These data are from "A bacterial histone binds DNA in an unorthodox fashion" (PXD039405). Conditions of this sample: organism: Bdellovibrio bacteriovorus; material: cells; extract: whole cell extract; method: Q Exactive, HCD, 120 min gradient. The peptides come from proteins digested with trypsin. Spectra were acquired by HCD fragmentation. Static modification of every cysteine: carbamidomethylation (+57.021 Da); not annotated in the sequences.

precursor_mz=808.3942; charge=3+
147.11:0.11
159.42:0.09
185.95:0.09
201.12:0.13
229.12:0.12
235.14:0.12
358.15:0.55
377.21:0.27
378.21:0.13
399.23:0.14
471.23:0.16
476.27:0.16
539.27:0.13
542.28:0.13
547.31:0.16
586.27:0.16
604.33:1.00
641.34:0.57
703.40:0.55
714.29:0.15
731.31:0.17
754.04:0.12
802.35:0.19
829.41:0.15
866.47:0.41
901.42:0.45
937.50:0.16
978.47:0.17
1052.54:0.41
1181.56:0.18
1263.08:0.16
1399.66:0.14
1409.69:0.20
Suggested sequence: MEPMEIAVIDIEDAYVGAVTEK [0.95]
Theoretical neutral mass: 2422.1648 Da; Organism: Bdellovibrio bacteriovorus; Precursor neutral mass: 2422.161 Da; Order not shown by the fragments: M1-P3, M4-I6, D10-I11, T20-E21
Assignments:
147.11 → y1
377.21 → y3
476.27 → y4
547.31 → y5
604.33 → y6
703.40 → y7
866.47 → y8
937.50 → y9
1052.54 → y10
1181.56 → y11
1409.69 → y13
358.15 → b3
731.31 → b6
802.35 → b7
901.42 → b8
201.12 → VT internal
229.12 → ID internal
399.23 → AVID internal
471.23 → PMEI internal
641.34 → PMEIAV internal